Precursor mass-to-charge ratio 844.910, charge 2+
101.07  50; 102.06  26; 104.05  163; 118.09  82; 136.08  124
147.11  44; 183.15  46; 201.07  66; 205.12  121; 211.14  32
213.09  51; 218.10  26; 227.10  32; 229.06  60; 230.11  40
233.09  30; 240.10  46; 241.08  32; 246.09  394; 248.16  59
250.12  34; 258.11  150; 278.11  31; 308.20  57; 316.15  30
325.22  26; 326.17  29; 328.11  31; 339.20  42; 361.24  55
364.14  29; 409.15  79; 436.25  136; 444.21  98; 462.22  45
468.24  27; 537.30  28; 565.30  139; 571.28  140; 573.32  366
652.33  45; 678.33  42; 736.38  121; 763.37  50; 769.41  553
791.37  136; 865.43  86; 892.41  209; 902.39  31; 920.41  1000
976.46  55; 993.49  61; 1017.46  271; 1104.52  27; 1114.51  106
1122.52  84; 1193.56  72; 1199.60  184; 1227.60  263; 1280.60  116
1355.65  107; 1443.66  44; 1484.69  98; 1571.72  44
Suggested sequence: VERADGYEPPIQESV, 0.99
Mods: none
Formula: C73H113N19O27
Calculated mass: 1687.8053 Da
Matched intensity: 66%
Protein: Small ribosomal subunit protein eS1 (rps3a, Q6PBY1)
Measured neutral mass: 1687.805 Da
What each peak is: 101.07 imm. Q, 102.06 imm. E, 118.09 y1+, 136.08 imm. Y, 183.15 internal PI-CO, 205.12 y2+, 211.14 internal PI, 227.10 internal EP, 230.11 internal QE-CO, 240.10 internal QE-H2O, 258.11 internal QE, 308.20 internal PPI, 316.15 y3-H2O+, 339.20 internal PIQ, 436.25 internal PPIQ, 444.21 y4-H2O+, 462.22 y4+, 468.24 internal PIQE, 565.30 internal PPIQE, 571.28 b5+, 652.33 internal PPIQES, 678.33 b12++, 763.37 a7+, 769.41 y7+, 791.37 b7+, 892.41 a8+, 920.41 b8+, 1017.46 b9+, 1114.51 b10+, 1199.60 a11+, 1227.60 b11+, 1355.65 b12+, 1484.69 b13+, 1571.72 b14+

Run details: The origin of the sample is Danio rerio. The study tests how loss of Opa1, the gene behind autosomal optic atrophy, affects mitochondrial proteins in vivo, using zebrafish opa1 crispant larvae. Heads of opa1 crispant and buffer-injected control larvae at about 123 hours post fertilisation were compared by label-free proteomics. Conditions of this sample: material: larval heads. The peptides result from digestion with trypsin. What were the spectra measured on? Q Exactive. Where isotope peaks gave a fragment's charge, it was converted to its singly charged m/z.